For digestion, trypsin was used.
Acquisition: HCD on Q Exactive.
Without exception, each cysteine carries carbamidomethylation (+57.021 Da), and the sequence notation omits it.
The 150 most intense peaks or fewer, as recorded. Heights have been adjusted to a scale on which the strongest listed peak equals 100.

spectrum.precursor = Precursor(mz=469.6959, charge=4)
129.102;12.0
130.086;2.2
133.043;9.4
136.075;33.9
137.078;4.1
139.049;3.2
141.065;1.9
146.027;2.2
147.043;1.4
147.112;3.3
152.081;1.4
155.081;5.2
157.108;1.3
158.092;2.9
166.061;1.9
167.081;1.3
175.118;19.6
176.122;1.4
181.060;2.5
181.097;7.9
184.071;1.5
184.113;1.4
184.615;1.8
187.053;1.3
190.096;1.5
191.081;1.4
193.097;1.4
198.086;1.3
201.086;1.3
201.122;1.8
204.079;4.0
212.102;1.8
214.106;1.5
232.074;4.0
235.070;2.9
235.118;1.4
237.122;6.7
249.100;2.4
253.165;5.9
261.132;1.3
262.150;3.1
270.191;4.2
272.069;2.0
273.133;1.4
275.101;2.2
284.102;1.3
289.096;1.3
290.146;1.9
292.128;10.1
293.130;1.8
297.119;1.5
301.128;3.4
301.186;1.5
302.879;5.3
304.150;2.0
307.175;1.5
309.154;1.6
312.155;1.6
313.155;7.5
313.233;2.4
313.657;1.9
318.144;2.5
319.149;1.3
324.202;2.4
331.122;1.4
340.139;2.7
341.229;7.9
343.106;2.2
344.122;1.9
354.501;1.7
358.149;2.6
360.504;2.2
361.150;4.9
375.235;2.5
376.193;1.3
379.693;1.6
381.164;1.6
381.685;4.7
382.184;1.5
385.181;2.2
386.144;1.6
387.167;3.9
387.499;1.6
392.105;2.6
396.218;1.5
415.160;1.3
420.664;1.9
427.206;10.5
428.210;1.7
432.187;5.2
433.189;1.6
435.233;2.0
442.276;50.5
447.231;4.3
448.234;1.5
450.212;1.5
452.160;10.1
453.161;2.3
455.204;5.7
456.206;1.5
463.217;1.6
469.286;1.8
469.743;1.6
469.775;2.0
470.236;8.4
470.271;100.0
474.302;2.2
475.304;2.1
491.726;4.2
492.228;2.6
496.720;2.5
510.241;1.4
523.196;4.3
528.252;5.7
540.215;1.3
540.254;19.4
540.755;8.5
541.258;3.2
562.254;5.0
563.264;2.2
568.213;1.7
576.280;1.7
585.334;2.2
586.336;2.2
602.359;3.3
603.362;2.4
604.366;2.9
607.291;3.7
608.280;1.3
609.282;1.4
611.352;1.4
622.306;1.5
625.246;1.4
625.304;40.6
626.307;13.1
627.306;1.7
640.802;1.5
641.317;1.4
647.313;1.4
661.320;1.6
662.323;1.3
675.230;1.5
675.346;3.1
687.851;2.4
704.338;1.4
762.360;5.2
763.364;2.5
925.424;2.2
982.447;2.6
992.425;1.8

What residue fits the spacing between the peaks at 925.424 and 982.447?
Taking the difference yields 57.023, in agreement with glycine (G), residue mass 57.021.

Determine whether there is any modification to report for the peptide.
Negative.

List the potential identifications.
YQCACNPGYHPTHDR (0.99)

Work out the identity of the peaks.
Imm-C(cam) = 133.043 | Imm-Y = 136.075 | Imm-Y iso1 = 137.078 | internal PG = 155.081 | y1-H2O = 157.108 | y1-NH3 = 158.092 | y1 = 175.118 | y1 iso1 = 176.122 | internal CA-CO = 204.079 | internal NP = 212.102 | y3 2+ = 214.106 | internal CA = 232.074 | internal HP = 235.118 | internal YH-CO = 273.133 | b2-NH3 = 275.101 | internal QC = 289.096 | y2 = 290.146 | b2 = 292.128 | b2 iso1 = 293.130 | internal YH = 301.128 | y5-H2O 2+ = 304.150 | y5 2+ = 313.155 | y5 2+ iso1 = 313.657 | internal PGY = 318.144 | internal GYH = 358.149 | y9 3+ = 360.504 | y6 2+ = 381.685 | y6 2+ iso1 = 382.184 | internal CAC = 392.105 | y3 = 427.206 | y3 iso1 = 428.210 | internal NPGY = 432.187 | internal NPGY iso1 = 433.189 | b3 = 452.160 | b3 iso1 = 453.161 | internal PGYH = 455.204 | internal PGYH iso1 = 456.206 | y7 2+ = 463.217 | y8 2+ = 491.726 | y8 2+ iso1 = 492.228 | y4-H2O = 510.241 | b4 = 523.196 | y4 = 528.252 | y9 2+ = 540.254 | y9 2+ iso1 = 540.755 | y9 2+ iso2 = 541.258 | y5-H2O = 607.291 | y5-NH3 = 608.280 | y5 = 625.304 | y5 iso1 = 626.307 | y5 iso2 = 627.306 | y6 = 762.360 | y6 iso1 = 763.364 | y7 = 925.424 | y8 = 982.447